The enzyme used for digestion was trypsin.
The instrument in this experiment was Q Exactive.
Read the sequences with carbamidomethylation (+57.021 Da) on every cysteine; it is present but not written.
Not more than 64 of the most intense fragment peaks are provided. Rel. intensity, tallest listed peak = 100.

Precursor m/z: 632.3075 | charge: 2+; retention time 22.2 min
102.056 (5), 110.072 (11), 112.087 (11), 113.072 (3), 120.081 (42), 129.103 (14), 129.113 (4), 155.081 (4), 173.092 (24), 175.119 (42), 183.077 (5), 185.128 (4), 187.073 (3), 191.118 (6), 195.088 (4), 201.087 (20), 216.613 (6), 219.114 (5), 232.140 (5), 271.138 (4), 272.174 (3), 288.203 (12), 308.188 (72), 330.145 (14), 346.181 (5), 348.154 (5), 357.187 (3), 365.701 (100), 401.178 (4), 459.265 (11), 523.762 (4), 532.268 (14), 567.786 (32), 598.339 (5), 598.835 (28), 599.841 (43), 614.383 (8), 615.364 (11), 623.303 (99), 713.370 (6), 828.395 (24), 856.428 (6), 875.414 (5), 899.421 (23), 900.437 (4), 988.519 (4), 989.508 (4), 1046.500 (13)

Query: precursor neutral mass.
1262.600 Da, found by subtracting 1.00728 from the m/z and multiplying the difference by 2.

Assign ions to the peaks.
102.056 = a1+ | 112.087 = R-NH3 immonium | 120.081 = F immonium | 129.113 = R immonium | 173.092 = a2+ | 175.119 = y1+ | 183.077 = b2-H2O+ | 187.073 = internal AD | 191.118 = internal AF-CO | 201.087 = b2+ | 219.114 = internal AF | 232.140 = y2+ | 308.188 = y5++ | 330.145 = b3-H2O+ | 346.181 = y3+ | 348.154 = b3+ | 357.187 = y6-NH3++ | 365.701 = y6++ | 401.178 = b4-H2O+ | 459.265 = y4+ | 532.268 = y9++ | 567.786 = y10++ | 598.339 = y5-NH3+ | 615.364 = y5+ | 623.303 = precursor-H2O++ | 713.370 = y6-NH3+ | 828.395 = y7-NH3+ | 1046.500 = y9-NH3+

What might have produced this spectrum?
EAFADDRINGR, probability 99%

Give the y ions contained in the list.
y1, y2, y3, y4, y5, y6, y9 and y10.